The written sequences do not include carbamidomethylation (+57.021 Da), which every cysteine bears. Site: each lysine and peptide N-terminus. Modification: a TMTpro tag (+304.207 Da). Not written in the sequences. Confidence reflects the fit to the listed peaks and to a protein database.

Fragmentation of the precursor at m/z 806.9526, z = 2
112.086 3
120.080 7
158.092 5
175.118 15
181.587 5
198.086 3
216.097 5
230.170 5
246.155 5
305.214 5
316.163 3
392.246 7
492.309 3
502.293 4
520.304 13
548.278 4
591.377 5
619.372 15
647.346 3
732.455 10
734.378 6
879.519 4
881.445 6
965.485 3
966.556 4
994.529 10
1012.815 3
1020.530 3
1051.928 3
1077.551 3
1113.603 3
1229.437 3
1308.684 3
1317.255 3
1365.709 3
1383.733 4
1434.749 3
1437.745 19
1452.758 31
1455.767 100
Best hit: SQVLFSVSQSAR (prob. 0.99)
Chemical formula: C64[13C]7H118N18[15N]2O22; Matched intensity: 40%; Backbone bonds with an ion: 9 of 11; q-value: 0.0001; Source protein: Chondroitin sulfate proteoglycan 4 (Cspg4, Q8VHY0)
Interpreted peaks: 112.09 [R-NH3 immonium]; 120.08 [F immonium]; 158.09 [y1-NH3+]; 175.12 [y1+]; 246.16 [y2+]; 305.21 [whole tag]; 316.16 [y3-NH3+]; 392.25 [b1+]; 492.31 [a2+]; 502.29 [b2-H2O+]; 520.30 [b2+]; 548.28 [y5+]; 591.38 [a3+]; 619.37 [b3+]; 647.35 [y6+]; 732.46 [b4+]; 734.38 [y7+]; 879.52 [b5+]; 881.45 [y8+]; 966.56 [b6+]; 994.53 [y9+]

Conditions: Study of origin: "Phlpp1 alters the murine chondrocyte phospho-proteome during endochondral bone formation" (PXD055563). The sample is from Mus musculus. Recorded for this sample: material: chondrocytes; extract: total protein (unenriched); fraction: 12. Proteins were proteolysed with trypsin. For these measurements the instrument was Orbitrap Fusion Lumos.